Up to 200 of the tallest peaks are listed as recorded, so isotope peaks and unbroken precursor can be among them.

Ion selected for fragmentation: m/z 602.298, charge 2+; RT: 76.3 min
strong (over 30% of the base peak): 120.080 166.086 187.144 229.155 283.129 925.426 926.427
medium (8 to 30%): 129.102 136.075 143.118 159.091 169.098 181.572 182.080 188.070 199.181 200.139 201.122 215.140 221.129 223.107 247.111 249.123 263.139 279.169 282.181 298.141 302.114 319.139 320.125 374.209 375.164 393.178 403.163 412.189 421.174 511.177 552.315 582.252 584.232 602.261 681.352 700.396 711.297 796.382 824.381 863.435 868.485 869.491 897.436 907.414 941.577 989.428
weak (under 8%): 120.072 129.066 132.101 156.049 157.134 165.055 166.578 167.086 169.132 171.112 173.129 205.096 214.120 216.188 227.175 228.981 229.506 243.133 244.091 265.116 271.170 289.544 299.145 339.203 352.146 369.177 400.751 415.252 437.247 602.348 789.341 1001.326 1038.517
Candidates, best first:
#1 TLSLHEDELF | almost certain
Explained intensity: 38% | Backbone bonds with an ion: 7 of 9 | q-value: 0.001 | Species: Homo sapiens | Order taken from the database: T1-L2, S3-L4
Annotation: 120.080: F immonium, 166.086: y1, 187.144: a2, 215.140: b2, 279.169: y2, 415.252: b4, 511.177: internal HEDE, 552.315: b5, 681.352: b6, 789.341: y6, 796.382: b7, 897.436: a8, 907.414: b8-H2O, 925.426: b8, 926.427: b8+i, 1038.517: b9

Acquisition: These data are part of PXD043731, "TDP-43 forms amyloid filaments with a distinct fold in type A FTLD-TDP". The analysed material came from Homo sapiens. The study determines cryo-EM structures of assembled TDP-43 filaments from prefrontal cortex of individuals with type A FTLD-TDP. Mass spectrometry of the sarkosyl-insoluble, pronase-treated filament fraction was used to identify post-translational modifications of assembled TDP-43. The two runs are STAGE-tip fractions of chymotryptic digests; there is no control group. Digestion was done with chymotrypsin. Setup: Orbitrap Eclipse, HCD.